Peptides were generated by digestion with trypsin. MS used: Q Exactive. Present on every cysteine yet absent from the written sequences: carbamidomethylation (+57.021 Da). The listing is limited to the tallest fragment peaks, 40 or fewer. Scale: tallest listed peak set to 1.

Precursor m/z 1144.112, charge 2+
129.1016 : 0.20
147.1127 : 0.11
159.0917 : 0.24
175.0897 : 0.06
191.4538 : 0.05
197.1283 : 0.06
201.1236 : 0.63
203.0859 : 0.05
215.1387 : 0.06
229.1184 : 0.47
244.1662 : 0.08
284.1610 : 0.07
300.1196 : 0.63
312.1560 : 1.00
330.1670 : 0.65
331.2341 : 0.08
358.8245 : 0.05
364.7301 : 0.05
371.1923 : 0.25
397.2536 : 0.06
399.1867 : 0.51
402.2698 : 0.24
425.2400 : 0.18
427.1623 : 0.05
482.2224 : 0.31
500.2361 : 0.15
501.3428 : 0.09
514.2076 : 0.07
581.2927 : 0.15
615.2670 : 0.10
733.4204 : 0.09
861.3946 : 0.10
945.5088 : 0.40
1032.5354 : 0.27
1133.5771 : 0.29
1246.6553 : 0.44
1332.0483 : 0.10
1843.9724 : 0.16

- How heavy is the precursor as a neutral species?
  By the relation M = (m/z − 1.00728) × 2, M is 2286.209 Da.

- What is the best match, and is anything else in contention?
  DITLPSDVTVLTSPDMTVAAIK, 0.99

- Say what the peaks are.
  y1-H2O 129.1016
y1 147.1127
IT-H2O internal 197.1283
a2 201.1236
IT internal 215.1387
b2 229.1184
PSD internal 300.1196
b3-H2O 312.1560
b3 330.1670
y3 331.2341
PSDV internal 399.1867
y4 402.2698
b4-H2O 425.2400
PSDVT internal 500.2361
y5 501.3428
y7 733.4204
y9 945.5088
y10 1032.5354
y11 1133.5771
y12 1246.6553